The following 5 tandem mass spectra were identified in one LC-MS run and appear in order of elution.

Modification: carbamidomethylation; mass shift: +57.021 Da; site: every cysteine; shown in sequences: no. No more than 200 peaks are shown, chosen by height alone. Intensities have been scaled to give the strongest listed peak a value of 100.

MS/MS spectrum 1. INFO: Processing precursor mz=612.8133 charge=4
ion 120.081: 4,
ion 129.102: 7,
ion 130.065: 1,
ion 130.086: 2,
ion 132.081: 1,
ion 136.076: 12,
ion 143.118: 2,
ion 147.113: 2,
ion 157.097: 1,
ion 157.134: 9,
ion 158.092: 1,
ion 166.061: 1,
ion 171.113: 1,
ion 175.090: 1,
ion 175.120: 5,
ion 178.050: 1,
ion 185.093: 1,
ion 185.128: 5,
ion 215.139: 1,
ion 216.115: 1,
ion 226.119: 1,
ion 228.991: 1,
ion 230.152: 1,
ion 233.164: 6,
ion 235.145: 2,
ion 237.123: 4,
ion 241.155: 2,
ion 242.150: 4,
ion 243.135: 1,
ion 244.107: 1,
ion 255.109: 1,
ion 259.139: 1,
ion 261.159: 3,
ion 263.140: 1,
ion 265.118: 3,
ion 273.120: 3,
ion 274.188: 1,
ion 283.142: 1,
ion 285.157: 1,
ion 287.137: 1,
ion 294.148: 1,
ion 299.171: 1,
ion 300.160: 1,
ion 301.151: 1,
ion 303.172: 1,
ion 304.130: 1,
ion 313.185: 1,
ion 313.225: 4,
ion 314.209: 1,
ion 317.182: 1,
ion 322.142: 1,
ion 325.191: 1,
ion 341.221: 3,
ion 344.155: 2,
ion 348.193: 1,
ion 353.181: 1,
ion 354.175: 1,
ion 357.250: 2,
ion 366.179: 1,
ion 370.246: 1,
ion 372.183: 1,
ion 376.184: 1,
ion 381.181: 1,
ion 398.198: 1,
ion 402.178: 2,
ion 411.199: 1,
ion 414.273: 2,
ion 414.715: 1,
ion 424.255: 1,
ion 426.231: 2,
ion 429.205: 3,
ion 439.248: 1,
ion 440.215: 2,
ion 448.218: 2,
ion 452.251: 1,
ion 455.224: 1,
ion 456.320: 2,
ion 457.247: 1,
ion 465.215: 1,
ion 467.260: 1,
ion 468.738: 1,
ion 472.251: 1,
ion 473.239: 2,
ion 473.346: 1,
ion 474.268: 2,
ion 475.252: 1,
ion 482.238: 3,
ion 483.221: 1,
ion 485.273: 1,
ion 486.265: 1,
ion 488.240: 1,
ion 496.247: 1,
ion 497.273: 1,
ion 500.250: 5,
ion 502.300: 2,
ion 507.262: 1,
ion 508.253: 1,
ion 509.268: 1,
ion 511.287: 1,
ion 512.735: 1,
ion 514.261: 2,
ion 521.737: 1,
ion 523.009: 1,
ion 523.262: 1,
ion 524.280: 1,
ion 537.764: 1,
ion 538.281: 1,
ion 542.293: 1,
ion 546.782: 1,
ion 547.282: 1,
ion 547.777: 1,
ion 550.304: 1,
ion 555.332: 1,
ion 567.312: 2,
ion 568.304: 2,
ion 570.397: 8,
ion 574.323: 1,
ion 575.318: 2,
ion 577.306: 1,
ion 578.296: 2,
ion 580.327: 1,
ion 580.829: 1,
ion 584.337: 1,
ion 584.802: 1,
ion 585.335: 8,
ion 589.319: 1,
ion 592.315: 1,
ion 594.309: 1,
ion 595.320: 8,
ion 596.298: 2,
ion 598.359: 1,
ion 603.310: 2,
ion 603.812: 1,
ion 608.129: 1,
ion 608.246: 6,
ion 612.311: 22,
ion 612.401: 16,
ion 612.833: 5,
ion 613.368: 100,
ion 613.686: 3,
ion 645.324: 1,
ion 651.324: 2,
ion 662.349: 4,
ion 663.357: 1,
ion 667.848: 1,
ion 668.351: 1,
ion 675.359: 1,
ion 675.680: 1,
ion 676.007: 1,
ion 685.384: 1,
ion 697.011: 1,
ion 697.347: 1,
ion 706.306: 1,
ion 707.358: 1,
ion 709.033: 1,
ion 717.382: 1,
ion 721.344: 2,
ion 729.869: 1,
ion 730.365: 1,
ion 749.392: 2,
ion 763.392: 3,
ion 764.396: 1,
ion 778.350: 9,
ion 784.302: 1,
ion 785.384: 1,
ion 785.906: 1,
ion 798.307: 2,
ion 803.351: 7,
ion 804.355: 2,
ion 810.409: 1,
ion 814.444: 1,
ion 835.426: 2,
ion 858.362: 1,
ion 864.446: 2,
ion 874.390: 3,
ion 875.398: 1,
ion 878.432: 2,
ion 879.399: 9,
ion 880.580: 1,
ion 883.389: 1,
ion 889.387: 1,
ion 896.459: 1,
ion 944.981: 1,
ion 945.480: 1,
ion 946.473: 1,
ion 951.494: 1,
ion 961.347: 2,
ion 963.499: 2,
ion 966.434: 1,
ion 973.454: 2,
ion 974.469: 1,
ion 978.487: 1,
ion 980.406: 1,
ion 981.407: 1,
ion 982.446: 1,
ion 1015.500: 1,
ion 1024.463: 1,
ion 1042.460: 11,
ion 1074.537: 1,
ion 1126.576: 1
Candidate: LFVHSTGHGVGIEVHESPAISM[+15.9949]K (90%)
Modifications: oxidation on M22
Precursor mass error: -1.1 ppm
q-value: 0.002
Peak assignments: 120.081 (F immonium); 129.102 (y1-H2O); 130.086 (y1-NH3); 147.113 (y1); 230.152 (y2-CH4SO); 233.164 (a2); 261.159 (b2); 294.148 (y2); 317.182 (y3-CH4SO); 381.181 (y3); 468.738 (b9(2+)); 508.253 (y9(2+)); 509.268 (b10-H2O(2+)); 523.009 (y20(4+)); 523.262 (y20(4+) isotope); 524.280 (b15(3+)); 546.782 (b11(2+)); 547.282 (b11(2+) isotope); 547.777 (y21(4+)); 594.309 (b12-H2O(2+)); 596.298 (b17(3+)); 598.359 (y6-CH4SO); 645.324 (y6-NH3); 651.324 (y19(3+)); 662.349 (y6); 663.357 (y6 isotope); 667.848 (b13(2+)); 668.351 (b13(2+) isotope); 675.359 (y13-CH4SO(2+)); 685.384 (y7-CH4SO); 697.011 (y20(3+)); 697.347 (y20(3+) isotope); 707.358 (y13(2+)); 717.382 (b14(2+)); 749.392 (y7); 785.906 (b15(2+)); 878.432 (y8); 951.494 (y9-CH4SO); 1015.500 (y9); 1074.537 (b11-H2O)
Apparently also in the isolation window: AMTVHGGYGVTTSTGLER, charge 3, m/z 612.97; its peaks: 175.120 (y1); 474.268 (y4); 575.318 (y5); 763.392 (y7); 864.446 (y8); 874.390 (b9); 973.454 (b10)

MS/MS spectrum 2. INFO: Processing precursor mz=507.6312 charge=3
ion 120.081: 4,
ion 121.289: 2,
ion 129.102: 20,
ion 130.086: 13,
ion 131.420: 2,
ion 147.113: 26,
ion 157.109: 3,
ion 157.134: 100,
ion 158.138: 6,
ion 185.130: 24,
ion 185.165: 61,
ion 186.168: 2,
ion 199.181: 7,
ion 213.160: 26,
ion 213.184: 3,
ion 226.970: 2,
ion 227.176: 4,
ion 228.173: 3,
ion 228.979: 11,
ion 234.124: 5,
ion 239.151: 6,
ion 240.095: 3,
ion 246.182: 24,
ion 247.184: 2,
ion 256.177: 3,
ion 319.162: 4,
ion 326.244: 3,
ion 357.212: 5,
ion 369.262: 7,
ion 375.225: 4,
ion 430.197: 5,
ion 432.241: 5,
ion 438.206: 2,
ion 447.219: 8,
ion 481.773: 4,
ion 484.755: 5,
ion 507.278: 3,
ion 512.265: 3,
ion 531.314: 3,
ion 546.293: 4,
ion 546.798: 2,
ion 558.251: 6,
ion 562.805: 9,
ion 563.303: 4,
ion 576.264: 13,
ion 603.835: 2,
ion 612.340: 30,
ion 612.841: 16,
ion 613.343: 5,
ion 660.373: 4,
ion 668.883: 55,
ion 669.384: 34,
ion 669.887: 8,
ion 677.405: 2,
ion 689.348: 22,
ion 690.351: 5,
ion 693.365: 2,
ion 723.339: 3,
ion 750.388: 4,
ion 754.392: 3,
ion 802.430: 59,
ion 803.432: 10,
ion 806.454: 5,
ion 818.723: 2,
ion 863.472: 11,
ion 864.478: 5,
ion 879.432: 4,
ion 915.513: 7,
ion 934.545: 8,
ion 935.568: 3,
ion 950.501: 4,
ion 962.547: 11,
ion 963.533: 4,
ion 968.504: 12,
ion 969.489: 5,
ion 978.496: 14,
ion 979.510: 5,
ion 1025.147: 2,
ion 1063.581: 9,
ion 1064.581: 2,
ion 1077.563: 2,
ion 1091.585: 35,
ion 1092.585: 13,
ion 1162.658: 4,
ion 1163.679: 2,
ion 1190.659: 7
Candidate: AIIVRPPNEGVEVK (99%)
Modifications: none
Precursor mass error: -0.3 ppm
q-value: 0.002
Peak assignments: 129.102 (y1-H2O); 130.086 (y1-NH3); 147.113 (y1); 157.134 (a2); 158.138 (a2 isotope); 185.130 (b2); 185.165 (internal IV-CO); 186.168 (internal IV-CO isotope); 199.181 (internal II-CO); 213.160 (internal IV); 227.176 (internal II); 228.173 (y2-H2O); 246.182 (y2); 247.184 (y2 isotope); 256.177 (internal VR); 326.244 (internal IIV); 357.212 (y3-H2O); 369.262 (internal IVR); 375.225 (y3); 484.755 (y9(2+)); 531.314 (y5); 562.805 (y10(2+)); 563.303 (y10(2+) isotope); 603.835 (y11-NH3(2+)); 612.340 (y11(2+)); 612.841 (y11(2+) isotope); 613.343 (y11(2+) 2nd isotope); 660.373 (y12-NH3(2+)); 668.883 (y12(2+)); 669.384 (y12(2+) isotope); 669.887 (y12(2+) 2nd isotope); 950.501 (y9-H2O); 968.504 (y9)

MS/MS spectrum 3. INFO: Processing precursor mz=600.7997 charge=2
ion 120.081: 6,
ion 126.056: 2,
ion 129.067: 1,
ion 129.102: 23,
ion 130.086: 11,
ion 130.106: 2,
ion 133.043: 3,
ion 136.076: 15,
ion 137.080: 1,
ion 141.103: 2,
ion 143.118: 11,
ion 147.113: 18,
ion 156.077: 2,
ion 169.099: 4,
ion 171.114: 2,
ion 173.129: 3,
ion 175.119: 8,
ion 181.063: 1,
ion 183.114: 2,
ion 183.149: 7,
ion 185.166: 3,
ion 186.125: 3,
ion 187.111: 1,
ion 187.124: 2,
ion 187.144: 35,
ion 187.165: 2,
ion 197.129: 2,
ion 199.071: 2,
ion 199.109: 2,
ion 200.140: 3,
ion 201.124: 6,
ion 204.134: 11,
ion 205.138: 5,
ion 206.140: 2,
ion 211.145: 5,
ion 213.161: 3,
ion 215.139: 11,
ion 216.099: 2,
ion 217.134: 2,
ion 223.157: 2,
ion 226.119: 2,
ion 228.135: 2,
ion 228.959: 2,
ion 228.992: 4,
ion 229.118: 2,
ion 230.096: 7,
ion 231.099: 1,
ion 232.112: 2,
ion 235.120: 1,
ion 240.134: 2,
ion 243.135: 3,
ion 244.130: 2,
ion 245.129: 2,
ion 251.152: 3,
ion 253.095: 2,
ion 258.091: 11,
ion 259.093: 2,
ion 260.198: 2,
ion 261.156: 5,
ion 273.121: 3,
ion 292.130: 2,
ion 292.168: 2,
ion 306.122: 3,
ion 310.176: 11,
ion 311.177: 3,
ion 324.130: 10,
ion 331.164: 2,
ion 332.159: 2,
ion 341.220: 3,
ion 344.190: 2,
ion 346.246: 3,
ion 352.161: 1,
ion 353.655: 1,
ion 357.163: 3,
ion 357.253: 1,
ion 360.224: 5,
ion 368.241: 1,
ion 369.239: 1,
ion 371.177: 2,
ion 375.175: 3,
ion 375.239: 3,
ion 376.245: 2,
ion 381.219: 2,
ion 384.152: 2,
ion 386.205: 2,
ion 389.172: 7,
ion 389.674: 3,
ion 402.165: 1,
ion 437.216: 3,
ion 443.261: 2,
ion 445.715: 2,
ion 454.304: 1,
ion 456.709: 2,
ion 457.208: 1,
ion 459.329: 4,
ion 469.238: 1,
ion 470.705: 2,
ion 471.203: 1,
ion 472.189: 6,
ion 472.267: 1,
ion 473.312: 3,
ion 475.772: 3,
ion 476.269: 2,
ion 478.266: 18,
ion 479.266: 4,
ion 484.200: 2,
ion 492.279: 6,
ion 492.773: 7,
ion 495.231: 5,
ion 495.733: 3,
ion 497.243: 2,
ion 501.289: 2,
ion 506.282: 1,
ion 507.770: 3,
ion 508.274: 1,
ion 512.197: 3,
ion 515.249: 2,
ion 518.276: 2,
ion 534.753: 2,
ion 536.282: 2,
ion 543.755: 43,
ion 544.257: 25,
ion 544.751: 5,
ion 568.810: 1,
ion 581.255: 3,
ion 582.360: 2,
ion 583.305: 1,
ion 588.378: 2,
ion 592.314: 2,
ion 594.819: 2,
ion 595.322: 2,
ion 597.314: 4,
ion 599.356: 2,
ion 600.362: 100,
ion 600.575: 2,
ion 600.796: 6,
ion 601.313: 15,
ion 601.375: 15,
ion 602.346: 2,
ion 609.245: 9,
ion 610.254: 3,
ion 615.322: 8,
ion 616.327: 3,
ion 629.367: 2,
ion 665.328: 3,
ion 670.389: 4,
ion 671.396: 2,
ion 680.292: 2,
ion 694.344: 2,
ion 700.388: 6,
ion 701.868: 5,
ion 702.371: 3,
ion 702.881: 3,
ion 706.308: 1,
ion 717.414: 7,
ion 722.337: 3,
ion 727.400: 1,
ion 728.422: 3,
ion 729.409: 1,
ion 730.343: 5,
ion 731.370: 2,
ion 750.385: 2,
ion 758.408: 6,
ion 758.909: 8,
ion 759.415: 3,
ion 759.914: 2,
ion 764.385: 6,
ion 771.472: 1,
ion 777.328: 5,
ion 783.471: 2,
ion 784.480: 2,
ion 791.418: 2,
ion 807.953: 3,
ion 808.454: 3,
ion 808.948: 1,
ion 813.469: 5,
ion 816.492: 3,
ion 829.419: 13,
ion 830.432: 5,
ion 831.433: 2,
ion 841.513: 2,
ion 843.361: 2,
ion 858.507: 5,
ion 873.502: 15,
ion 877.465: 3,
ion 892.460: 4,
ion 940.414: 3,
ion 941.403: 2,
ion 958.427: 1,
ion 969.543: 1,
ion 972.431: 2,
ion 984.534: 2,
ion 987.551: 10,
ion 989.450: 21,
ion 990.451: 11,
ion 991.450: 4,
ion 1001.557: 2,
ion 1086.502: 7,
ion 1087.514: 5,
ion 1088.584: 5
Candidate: ADHLVEEM[+15.9949]LK (90%)
Modifications: oxidation on M8
Precursor mass error: -0.6 ppm
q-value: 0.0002
Peak assignments: 129.102 (y1-H2O); 130.086 (y1-NH3); 130.106 (y1-H2O isotope); 147.113 (y1); 260.198 (y2); 306.122 (b3-H2O); 324.130 (b3); 437.216 (b4); 475.772 (y8-CH4SO(2+)); 476.269 (y8-CH4SO(2+) isotope); 507.770 (y8(2+)); 508.274 (y8(2+) isotope); 518.276 (b5-H2O); 536.282 (b5); 665.328 (b6); 700.388 (y6-CH4SO); 764.385 (y6); 813.469 (y7-CH4SO); 877.465 (y7); 941.403 (b8)
Apparently also in the isolation window: TLESANIIVNK, charge 2, m/z 601.34; its peaks: 215.139 (b2); 261.156 (y2); 360.224 (y3); 473.312 (y4); 771.472 (y7); 858.507 (y8); 987.551 (y9)

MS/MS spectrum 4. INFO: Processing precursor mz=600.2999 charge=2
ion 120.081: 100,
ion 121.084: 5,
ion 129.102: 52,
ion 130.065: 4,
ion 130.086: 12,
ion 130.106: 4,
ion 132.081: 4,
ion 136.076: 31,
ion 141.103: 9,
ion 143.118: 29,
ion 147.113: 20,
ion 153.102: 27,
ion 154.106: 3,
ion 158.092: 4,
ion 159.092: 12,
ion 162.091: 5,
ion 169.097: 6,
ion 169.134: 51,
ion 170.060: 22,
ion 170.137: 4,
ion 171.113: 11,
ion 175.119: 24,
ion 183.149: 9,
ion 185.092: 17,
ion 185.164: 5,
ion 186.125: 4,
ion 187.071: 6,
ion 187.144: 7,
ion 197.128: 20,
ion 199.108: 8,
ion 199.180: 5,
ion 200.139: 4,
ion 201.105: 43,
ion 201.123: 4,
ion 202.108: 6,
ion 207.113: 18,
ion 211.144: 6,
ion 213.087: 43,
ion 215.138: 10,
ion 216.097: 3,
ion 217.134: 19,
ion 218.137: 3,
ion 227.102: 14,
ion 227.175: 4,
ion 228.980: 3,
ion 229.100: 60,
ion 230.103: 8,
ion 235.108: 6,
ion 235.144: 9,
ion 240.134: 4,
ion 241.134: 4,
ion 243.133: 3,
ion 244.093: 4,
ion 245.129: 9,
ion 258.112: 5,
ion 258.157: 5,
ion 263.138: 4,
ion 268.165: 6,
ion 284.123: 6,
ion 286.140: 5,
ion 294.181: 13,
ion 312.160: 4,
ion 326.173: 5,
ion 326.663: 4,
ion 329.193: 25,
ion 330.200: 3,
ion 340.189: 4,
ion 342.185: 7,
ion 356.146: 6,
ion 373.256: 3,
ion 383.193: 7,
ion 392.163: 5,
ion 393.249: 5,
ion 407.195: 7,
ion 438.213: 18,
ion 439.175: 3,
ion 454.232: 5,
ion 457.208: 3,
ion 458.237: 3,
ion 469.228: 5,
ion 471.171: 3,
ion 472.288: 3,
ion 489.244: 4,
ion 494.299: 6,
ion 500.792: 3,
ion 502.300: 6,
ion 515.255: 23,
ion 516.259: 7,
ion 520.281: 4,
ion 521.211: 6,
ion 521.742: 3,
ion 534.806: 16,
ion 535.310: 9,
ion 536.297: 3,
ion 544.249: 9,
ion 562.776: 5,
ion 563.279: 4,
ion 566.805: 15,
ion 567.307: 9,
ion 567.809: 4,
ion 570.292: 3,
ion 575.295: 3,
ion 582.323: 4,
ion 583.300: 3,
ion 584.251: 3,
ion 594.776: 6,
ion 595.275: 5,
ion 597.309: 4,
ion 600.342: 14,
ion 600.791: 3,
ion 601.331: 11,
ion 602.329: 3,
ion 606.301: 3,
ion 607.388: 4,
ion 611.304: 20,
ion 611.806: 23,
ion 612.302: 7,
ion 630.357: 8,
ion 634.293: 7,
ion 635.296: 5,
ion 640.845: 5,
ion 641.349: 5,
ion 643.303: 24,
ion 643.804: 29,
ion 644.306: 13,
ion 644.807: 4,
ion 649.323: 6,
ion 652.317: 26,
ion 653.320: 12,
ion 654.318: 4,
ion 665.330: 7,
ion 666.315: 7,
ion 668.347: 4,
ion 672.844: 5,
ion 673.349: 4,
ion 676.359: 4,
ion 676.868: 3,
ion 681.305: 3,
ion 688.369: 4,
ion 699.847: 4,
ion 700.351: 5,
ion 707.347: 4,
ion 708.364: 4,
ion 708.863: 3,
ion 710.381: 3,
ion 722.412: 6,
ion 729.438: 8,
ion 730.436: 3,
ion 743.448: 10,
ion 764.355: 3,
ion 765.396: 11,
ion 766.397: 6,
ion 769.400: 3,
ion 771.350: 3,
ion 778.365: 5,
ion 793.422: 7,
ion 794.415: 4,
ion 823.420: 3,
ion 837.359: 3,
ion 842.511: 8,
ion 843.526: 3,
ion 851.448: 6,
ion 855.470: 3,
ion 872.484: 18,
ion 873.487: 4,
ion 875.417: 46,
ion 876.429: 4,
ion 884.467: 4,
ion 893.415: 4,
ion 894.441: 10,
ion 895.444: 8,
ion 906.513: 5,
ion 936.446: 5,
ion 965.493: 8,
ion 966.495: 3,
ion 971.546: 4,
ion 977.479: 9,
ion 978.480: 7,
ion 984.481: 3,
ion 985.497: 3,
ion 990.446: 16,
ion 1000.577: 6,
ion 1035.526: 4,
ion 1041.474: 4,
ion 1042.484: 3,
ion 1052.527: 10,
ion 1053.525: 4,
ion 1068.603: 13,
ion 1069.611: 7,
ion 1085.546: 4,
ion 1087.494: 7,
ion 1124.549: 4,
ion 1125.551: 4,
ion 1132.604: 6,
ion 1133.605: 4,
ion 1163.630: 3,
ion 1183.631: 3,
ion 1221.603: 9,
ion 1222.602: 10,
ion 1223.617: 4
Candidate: FSNEDLTVFK (99%)
Modifications: none
Precursor mass error: -1.5 ppm
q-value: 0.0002
Peak assignments: 120.081 (F immonium); 121.084 (F immonium isotope); 129.102 (y1-H2O); 130.086 (y1-NH3); 130.106 (y1-H2O isotope); 147.113 (y1); 207.113 (a2); 235.108 (b2); 294.181 (y2); 393.249 (y3); 494.299 (y4); 607.388 (y5); 722.412 (y6); 851.448 (y7); 965.493 (y8); 966.495 (y8 isotope); 1052.527 (y9); 1053.525 (y9 isotope)
Apparently also in the isolation window: LPDPEEIMEK, charge 2, m/z 600.79; its peaks: 211.144 (b2); 326.173 (b3); 407.195 (y3); 520.281 (y4); 649.323 (y5); 681.305 (b6); 778.365 (y6); 875.417 (y7); 990.446 (y8); 1087.494 (y9)

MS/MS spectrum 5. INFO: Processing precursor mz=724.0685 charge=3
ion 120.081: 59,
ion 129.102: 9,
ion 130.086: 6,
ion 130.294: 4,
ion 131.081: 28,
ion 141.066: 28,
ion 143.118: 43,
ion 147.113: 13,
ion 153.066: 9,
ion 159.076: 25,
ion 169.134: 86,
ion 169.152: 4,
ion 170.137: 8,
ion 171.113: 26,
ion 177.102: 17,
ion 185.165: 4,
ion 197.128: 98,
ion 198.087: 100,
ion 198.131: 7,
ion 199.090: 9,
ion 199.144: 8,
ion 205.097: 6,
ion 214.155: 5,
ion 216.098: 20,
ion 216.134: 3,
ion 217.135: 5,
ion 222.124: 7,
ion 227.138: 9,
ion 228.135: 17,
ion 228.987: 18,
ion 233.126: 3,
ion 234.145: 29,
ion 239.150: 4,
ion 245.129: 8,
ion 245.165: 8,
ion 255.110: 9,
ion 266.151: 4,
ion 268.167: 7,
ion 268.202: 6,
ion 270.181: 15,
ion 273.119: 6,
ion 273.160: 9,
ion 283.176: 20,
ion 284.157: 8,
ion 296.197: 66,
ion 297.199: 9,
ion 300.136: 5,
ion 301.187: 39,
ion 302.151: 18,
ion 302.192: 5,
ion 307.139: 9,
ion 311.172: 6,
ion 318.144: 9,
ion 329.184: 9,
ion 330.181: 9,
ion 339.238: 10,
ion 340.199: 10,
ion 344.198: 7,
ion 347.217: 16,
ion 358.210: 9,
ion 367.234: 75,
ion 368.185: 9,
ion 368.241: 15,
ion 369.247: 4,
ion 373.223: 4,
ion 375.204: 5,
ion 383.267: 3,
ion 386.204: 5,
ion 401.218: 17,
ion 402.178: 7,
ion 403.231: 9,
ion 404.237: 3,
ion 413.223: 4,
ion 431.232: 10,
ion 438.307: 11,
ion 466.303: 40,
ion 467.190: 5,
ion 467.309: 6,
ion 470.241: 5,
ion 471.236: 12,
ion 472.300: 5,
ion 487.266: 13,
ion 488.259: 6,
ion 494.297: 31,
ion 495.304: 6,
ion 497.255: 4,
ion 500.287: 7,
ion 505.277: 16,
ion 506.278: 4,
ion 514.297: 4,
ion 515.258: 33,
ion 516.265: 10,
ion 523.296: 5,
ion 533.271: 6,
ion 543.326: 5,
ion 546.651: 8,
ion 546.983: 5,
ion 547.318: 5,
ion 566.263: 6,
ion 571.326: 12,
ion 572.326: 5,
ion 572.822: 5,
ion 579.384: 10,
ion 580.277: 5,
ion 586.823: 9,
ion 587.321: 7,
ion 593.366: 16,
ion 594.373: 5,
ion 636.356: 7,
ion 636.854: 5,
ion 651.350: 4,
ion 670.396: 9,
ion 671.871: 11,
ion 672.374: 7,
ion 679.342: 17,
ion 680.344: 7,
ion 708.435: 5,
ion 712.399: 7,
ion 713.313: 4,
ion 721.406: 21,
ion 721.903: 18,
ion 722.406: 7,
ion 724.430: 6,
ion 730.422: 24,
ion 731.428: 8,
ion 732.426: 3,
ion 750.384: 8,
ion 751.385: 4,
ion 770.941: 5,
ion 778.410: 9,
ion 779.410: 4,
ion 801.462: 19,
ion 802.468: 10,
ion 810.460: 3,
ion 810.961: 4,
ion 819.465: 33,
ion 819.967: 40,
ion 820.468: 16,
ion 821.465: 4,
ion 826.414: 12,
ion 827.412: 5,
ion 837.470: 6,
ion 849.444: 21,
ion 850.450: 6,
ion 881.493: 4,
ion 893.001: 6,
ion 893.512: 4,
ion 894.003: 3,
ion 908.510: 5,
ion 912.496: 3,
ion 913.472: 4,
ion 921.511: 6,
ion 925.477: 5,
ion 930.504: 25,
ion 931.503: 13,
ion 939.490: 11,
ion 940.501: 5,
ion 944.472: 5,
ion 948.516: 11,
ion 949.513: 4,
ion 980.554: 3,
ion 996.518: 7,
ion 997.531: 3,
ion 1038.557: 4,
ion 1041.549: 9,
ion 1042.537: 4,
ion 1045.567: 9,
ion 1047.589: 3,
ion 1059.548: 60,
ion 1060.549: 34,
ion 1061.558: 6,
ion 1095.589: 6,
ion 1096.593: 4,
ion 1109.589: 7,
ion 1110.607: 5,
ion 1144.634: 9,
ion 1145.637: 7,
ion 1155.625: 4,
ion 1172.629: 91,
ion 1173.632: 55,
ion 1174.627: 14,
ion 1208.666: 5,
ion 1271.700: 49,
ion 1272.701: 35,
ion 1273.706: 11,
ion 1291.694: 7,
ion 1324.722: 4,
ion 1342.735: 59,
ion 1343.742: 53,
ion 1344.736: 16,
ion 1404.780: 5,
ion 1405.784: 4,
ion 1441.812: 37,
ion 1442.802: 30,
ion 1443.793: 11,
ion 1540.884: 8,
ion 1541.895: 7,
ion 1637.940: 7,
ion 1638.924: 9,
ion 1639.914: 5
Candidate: GTGLGFPVVAVIEEAHVFLSK (99%)
Modifications: none
Precursor mass error: +0.1 ppm
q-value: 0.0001
Peak assignments: 120.081 (F immonium); 129.102 (y1-H2O); 130.086 (y1-NH3); 131.081 (a2); 141.066 (b2-H2O); 143.118 (internal GL-CO); 147.113 (y1); 159.076 (b2); 169.134 (internal PV-CO); 170.137 (internal PV-CO isotope); 171.113 (internal GL); 177.102 (internal GF-CO); 197.128 (internal PV); 198.087 (b3-H2O); 198.131 (internal PV isotope); 199.090 (b3-H2O isotope); 199.144 (internal VV); 205.097 (internal GF); 216.098 (b3); 216.134 (y2-H2O); 217.135 (internal FP-CO); 228.135 (internal GLG); 234.145 (y2); 245.129 (internal FP); 270.181 (internal VVA); 296.197 (internal PVV); 297.199 (internal PVV isotope); 301.187 (a4); 302.151 (internal GFP); 302.192 (a4 isotope); 311.172 (b4-H2O); 329.184 (b4); 344.198 (internal FPV); 358.210 (a5); 367.234 (internal PVVA); 369.247 (internal VVAV); 375.204 (internal GLGF); 383.267 (internal VAVI); 386.204 (b5); 401.218 (internal GFPV); 466.303 (internal PVVAV); 467.190 (internal EEAH); 467.309 (internal PVVAV isotope); 494.297 (y4); 495.304 (y4 isotope); 505.277 (a6); 506.278 (a6 isotope); 515.258 (b6-H2O); 516.265 (b6-H2O isotope); 533.271 (b6); 579.384 (internal PVVAVI); 586.823 (y10(2+)); 587.321 (y10(2+) isotope); 593.366 (y5); 594.373 (y5 isotope); 636.356 (y11(2+)); 636.854 (y11(2+) isotope); 671.871 (y12(2+)); 672.374 (y12(2+) isotope); 712.399 (y13-H2O(2+)); 721.406 (y13(2+)); 721.903 (y13(2+) isotope); 722.406 (y13(2+) 2nd isotope); 730.422 (y6); 731.428 (y6 isotope); 732.426 (y6 2nd isotope); 770.941 (y14(2+)); 801.462 (y7); 802.468 (y7 isotope); 810.961 (y15-NH3(2+)); 819.465 (y15(2+)); 819.967 (y15(2+) isotope); 820.468 (y15(2+) 2nd isotope); 881.493 (b10-H2O); 893.001 (y16(2+)); 912.496 (b18(2+)); 913.472 (y8-NH3); 921.511 (y17(2+)); 930.504 (y8); 931.503 (y8 isotope); 980.554 (b11-H2O); 1059.548 (y9); 1060.549 (y9 isotope); 1061.558 (y9 2nd isotope); 1172.629 (y10); 1173.632 (y10 isotope); 1174.627 (y10 2nd isotope); 1271.700 (y11); 1272.701 (y11 isotope); 1273.706 (y11 2nd isotope); 1324.722 (y12-H2O); 1342.735 (y12); 1343.742 (y12 isotope); 1344.736 (y12 2nd isotope); 1441.812 (y13); 1540.884 (y14); 1541.895 (y14 isotope); 1637.940 (y15)

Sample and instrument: The sample: organism: Metallosphaera javensis; material: whole cells; treatment: none (host monoculture). Protein cleavage by trypsin. Mass spectrometer: Orbitrap Exploris 480. Fragmentation method: HCD.